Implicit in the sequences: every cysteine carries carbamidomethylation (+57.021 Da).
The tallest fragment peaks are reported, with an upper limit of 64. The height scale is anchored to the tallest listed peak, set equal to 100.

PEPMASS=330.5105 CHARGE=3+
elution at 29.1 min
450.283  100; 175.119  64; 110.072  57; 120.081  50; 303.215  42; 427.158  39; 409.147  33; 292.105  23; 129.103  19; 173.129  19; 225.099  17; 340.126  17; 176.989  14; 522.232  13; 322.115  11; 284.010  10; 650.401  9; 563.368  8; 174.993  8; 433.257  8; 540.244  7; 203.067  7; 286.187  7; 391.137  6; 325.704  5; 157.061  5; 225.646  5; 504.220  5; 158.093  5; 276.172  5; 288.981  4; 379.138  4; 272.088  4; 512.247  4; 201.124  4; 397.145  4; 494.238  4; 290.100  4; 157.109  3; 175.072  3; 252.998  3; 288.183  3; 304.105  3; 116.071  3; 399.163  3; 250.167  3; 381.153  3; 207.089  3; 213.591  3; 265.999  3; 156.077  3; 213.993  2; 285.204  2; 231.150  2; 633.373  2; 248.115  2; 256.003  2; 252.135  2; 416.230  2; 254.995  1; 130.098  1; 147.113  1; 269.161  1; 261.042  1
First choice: HSDSLFKR
Assignment confidence: confident, 99%
PTMs: none; Elemental formula: C43H68N14O13; Precursor mass error: +0.6 ppm; Cleavages seen: 6 of 7; Neutral mass: 988.510 Da; Residues the ladder does not order: H1-S2
Assigned peaks: imm(H) 110.072, imm(F) 120.081, y1-H2O 157.109, y1-NH3 158.093, int(SL-CO) 173.129, int(SD-CO) 175.072, y1 175.119, int(SL) 201.124, int(SD) 203.067, b2-H2O 207.089, b2 225.099, y3^2+ 225.646, int(SDS-H2O) 272.088, int(FK) 276.172, y2-H2O 285.204, y2-NH3 286.187, int(SDS) 290.100, y2 303.215, b3-H2O 322.115, y5^2+ 325.704, b3 340.126, a4 399.163, b4-H2O 409.147, b4 427.158, y3-NH3 433.257, y3 450.283, a5 512.247, b5-H2O 522.232, b5 540.244, y4 563.368, y5-NH3 633.373, y5 650.401

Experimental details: The sample originates from Homo sapiens. The proteins had been digested by trypsin. The fragments were produced by HCD.